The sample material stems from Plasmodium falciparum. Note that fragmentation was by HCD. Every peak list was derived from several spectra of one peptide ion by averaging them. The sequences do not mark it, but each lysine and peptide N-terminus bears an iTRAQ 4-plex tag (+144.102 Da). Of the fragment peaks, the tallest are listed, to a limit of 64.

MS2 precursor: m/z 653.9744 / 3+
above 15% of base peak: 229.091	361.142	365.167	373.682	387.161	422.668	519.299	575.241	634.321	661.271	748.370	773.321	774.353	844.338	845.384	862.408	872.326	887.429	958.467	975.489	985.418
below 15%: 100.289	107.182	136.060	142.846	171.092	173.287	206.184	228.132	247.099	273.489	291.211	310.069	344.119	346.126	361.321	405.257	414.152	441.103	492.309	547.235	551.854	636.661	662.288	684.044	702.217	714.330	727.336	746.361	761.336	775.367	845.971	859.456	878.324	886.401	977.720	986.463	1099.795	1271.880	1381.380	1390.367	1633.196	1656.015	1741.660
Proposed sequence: SMDS(+79.97)NIIINNDNNK - 0.80; else S(+79.97)MDSNIIINNDNNK - 0.20
These differ only in where the modification sits.
Interpreted peaks (top candidate): b6 = 872.326 | y6 = 862.408 | b5-H3PO4 = 661.271 | y7 = 975.489 | b7-H3PO4 = 887.429 | b6-H3PO4 = 774.353 | y6-NH3 = 845.384 | b7 = 985.418 | y4 = 634.321 | y7-NH3 = 958.467 | y5 = 748.370 | int. NN = 229.091 | y3 = 519.299 | a6 = 844.338 | y2 = 405.257 | y1 = 291.211 | int. NI = 228.132 | int. NND = 344.119 | b4-H3PO4 = 547.235 | b6-H3PO4 isotope = 775.367